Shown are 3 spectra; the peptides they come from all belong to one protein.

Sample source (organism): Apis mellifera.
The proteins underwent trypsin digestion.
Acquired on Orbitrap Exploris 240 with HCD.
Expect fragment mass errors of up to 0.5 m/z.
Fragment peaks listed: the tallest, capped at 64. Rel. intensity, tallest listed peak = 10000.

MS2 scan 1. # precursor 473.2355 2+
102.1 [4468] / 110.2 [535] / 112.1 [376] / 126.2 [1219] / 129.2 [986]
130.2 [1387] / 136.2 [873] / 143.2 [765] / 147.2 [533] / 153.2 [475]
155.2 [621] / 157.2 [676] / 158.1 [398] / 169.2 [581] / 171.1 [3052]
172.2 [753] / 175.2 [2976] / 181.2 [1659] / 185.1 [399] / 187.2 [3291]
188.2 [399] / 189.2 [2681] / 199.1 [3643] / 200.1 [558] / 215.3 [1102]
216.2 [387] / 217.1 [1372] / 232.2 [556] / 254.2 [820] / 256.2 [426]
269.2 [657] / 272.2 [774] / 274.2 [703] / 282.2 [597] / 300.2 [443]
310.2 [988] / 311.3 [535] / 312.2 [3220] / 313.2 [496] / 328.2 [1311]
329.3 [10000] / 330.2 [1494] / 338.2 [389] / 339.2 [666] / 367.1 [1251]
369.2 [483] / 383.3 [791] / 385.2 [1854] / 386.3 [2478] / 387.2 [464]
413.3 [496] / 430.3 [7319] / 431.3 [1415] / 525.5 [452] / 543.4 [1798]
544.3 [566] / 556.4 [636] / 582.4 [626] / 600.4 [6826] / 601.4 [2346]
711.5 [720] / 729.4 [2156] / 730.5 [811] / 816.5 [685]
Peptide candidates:
1) ESEGLTPGR (confidence 0.99)
Peak identities:
102.1 [4468] (a1+) / 110.2 [535] (unknown) / 112.1 [376] (unknown) / 126.2 [1219] (unknown) / 129.2 [986] (unknown)
130.2 [1387] (unknown) / 136.2 [873] (unknown) / 143.2 [765] (unknown) / 147.2 [533] (unknown) / 153.2 [475] (unknown)
155.2 [621] (unknown) / 157.2 [676] (y1-H2O+) / 158.1 [398] (unknown) / 169.2 [581] (unknown) / 171.1 [3052] (unknown)
172.2 [753] (unknown) / 175.2 [2976] (y1+) / 181.2 [1659] (unknown) / 185.1 [399] (unknown) / 187.2 [3291] (unknown)
188.2 [399] (unknown) / 189.2 [2681] (a2+) / 199.1 [3643] (b2-H2O+) / 200.1 [558] (unknown) / 215.3 [1102] (unknown)
216.2 [387] (unknown) / 217.1 [1372] (b2+) / 232.2 [556] (y2+) / 254.2 [820] (unknown) / 256.2 [426] (unknown)
269.2 [657] (unknown) / 272.2 [774] (y5++) / 274.2 [703] (unknown) / 282.2 [597] (unknown) / 300.2 [443] (unknown)
310.2 [988] (unknown) / 311.3 [535] (unknown) / 312.2 [3220] (y3-NH3+) / 313.2 [496] (unknown) / 328.2 [1311] (b3-H2O+)
329.3 [10000] (y3+) / 330.2 [1494] (unknown) / 338.2 [389] (unknown) / 339.2 [666] (unknown) / 367.1 [1251] (unknown)
369.2 [483] (unknown) / 383.3 [791] (unknown) / 385.2 [1854] (b4-H2O+) / 386.3 [2478] (unknown) / 387.2 [464] (unknown)
413.3 [496] (y4-NH3+) / 430.3 [7319] (y4+) / 431.3 [1415] (y4+ isotope) / 525.5 [452] (y5-H2O+) / 543.4 [1798] (y5+)
544.3 [566] (y5+ isotope) / 556.4 [636] (unknown) / 582.4 [626] (y6-H2O+) / 600.4 [6826] (y6+) / 601.4 [2346] (y6+ isotope)
711.5 [720] (y7-H2O+) / 729.4 [2156] (y7+) / 730.5 [811] (y7+ isotope) / 816.5 [685] (y8+)

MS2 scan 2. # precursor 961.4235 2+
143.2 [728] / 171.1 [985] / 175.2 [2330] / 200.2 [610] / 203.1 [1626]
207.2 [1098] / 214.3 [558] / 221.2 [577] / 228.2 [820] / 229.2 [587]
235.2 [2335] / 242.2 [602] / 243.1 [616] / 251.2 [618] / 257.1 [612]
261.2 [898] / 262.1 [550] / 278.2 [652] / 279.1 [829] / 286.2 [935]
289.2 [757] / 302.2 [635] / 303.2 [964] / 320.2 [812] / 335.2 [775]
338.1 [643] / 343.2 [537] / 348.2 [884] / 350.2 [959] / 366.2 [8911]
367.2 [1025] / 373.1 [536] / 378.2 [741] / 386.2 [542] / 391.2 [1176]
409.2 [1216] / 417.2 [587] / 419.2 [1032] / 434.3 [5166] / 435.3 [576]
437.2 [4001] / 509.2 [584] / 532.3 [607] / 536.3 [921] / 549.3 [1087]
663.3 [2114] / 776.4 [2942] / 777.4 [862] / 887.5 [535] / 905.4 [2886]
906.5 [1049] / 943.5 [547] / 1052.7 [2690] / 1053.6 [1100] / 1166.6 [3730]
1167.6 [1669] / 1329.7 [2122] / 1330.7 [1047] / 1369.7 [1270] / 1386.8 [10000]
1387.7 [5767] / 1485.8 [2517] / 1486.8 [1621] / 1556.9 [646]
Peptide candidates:
1) SDYAVGYNFELNDMQR (confidence 0.99)
Peak identities:
143.2 [728] (unknown) / 171.1 [985] (unknown) / 175.2 [2330] (y1+ or a2+) / 200.2 [610] (unknown) / 203.1 [1626] (b2+)
207.2 [1098] (unknown) / 214.3 [558] (unknown) / 221.2 [577] (unknown) / 228.2 [820] (unknown) / 229.2 [587] (unknown)
235.2 [2335] (unknown) / 242.2 [602] (unknown) / 243.1 [616] (unknown) / 251.2 [618] (unknown) / 257.1 [612] (unknown)
261.2 [898] (unknown) / 262.1 [550] (unknown) / 278.2 [652] (unknown) / 279.1 [829] (unknown) / 286.2 [935] (y2-NH3+)
289.2 [757] (unknown) / 302.2 [635] (unknown) / 303.2 [964] (y2+) / 320.2 [812] (unknown) / 335.2 [775] (unknown)
338.1 [643] (a3+) / 343.2 [537] (unknown) / 348.2 [884] (b3-H2O+) / 350.2 [959] (unknown) / 366.2 [8911] (b3+)
367.2 [1025] (b3+ isotope) / 373.1 [536] (unknown) / 378.2 [741] (unknown) / 386.2 [542] (unknown) / 391.2 [1176] (unknown)
409.2 [1216] (a4+) / 417.2 [587] (y3-NH3+) / 419.2 [1032] (b4-H2O+) / 434.3 [5166] (y3+) / 435.3 [576] (y3+ isotope)
437.2 [4001] (b4+) / 509.2 [584] (unknown) / 532.3 [607] (y4-NH3+) / 536.3 [921] (b5+) / 549.3 [1087] (y4+)
663.3 [2114] (y5+) / 776.4 [2942] (y6+) / 777.4 [862] (y6+ isotope) / 887.5 [535] (y7-H2O+) / 905.4 [2886] (y7+)
906.5 [1049] (y7+ isotope) / 943.5 [547] (unknown) / 1052.7 [2690] (y8+) / 1053.6 [1100] (y8+ isotope) / 1166.6 [3730] (y9+)
1167.6 [1669] (y9+ isotope) / 1329.7 [2122] (y10+) / 1330.7 [1047] (y10+ isotope) / 1369.7 [1270] (y11-NH3+) / 1386.8 [10000] (y11+)
1387.7 [5767] (y11+ isotope) / 1485.8 [2517] (y12+) / 1486.8 [1621] (y12+ isotope) / 1556.9 [646] (y13+)

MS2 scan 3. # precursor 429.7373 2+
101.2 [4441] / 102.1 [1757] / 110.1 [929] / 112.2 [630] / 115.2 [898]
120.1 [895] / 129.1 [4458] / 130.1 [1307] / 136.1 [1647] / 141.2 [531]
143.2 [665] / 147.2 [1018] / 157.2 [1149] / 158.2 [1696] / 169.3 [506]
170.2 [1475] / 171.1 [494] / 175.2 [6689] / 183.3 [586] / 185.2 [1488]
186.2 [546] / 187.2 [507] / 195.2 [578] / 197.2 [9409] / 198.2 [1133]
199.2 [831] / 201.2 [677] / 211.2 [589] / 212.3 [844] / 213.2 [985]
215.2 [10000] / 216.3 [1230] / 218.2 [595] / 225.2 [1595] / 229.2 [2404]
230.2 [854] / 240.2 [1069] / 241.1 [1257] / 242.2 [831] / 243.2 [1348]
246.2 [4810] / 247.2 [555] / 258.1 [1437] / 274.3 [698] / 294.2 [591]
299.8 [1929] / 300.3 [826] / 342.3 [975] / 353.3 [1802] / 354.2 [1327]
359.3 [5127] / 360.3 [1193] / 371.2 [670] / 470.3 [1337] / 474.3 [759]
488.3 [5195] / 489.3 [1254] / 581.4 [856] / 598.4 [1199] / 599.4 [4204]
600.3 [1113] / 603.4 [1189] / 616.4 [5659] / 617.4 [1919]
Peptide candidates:
1) EIQELAR (confidence 0.99)
Peak identities:
101.2 [4441] (unknown) / 102.1 [1757] (unknown) / 110.1 [929] (unknown) / 112.2 [630] (unknown) / 115.2 [898] (unknown)
120.1 [895] (unknown) / 129.1 [4458] (unknown) / 130.1 [1307] (unknown) / 136.1 [1647] (unknown) / 141.2 [531] (unknown)
143.2 [665] (unknown) / 147.2 [1018] (unknown) / 157.2 [1149] (unknown) / 158.2 [1696] (unknown) / 169.3 [506] (unknown)
170.2 [1475] (unknown) / 171.1 [494] (unknown) / 175.2 [6689] (y1+) / 183.3 [586] (unknown) / 185.2 [1488] (unknown)
186.2 [546] (unknown) / 187.2 [507] (unknown) / 195.2 [578] (unknown) / 197.2 [9409] (unknown) / 198.2 [1133] (unknown)
199.2 [831] (unknown) / 201.2 [677] (unknown) / 211.2 [589] (unknown) / 212.3 [844] (unknown) / 213.2 [985] (unknown)
215.2 [10000] (a2+) / 216.3 [1230] (unknown) / 218.2 [595] (unknown) / 225.2 [1595] (b2-H2O+) / 229.2 [2404] (unknown)
230.2 [854] (unknown) / 240.2 [1069] (unknown) / 241.1 [1257] (unknown) / 242.2 [831] (unknown) / 243.2 [1348] (b2+)
246.2 [4810] (y2+) / 247.2 [555] (unknown) / 258.1 [1437] (unknown) / 274.3 [698] (unknown) / 294.2 [591] (unknown)
299.8 [1929] (unknown) / 300.3 [826] (unknown) / 342.3 [975] (y3-NH3+) / 353.3 [1802] (b3-H2O+) / 354.2 [1327] (unknown)
359.3 [5127] (y3+) / 360.3 [1193] (y3+ isotope) / 371.2 [670] (b3+) / 470.3 [1337] (y4-H2O+) / 474.3 [759] (unknown)
488.3 [5195] (y4+) / 489.3 [1254] (y4+ isotope) / 581.4 [856] (unknown) / 598.4 [1199] (y5-H2O+) / 599.4 [4204] (unknown)
600.3 [1113] (unknown) / 603.4 [1189] (unknown) / 616.4 [5659] (y5+) / 617.4 [1919] (y5+ isotope)

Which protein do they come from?
Medium-chain specific acyl-CoA dehydrogenase, mitochondrial (408567, A0A7M7R2U7).

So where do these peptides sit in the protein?
SDYAVGYNFELNDMQR (26-41), EIQELAR (42-48), ESEGLTPGR (222-230).

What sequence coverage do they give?
Coverage: 32 of 417 residues, 8%.